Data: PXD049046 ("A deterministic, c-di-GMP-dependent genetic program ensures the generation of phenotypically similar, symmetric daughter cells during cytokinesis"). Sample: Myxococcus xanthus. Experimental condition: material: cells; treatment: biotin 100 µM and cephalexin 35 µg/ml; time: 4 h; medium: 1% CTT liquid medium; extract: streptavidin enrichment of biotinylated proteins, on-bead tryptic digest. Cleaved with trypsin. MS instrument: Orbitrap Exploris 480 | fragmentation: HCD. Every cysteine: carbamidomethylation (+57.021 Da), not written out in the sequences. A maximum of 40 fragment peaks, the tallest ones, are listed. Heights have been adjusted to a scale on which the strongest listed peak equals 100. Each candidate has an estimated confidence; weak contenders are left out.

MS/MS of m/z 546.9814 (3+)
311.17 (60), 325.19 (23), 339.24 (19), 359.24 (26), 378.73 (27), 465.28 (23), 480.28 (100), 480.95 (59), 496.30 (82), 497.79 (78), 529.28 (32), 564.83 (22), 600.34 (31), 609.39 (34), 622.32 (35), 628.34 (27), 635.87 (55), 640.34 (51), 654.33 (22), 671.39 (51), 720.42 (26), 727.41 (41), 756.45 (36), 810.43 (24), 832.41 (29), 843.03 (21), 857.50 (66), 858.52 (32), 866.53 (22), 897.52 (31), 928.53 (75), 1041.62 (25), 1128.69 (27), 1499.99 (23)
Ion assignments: 359.24 [y_3], 496.30 [y_4], 609.39 [y_5], 756.45 [y_6], 378.73 [y_6 2+], 857.50 [y_7], 928.53 [y_8], 1041.62 [y_9], 564.83 [y_10 2+], 600.34 [y_11 2+], 635.87 [y_12 2+], 671.39 [y_13 2+], 480.28 [y_14 3+], 311.17 [internal-PAAA]
Leading candidate: SIPAAASLATFIHLAR (confidence 0.99)
PTMs: none; Chemical formula: C75H123N21O20; Precursor mass error: -1.8 ppm; Intensity explained: 52%; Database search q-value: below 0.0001; Organism: Myxococcus xanthus; Observed mass: 1637.922 Da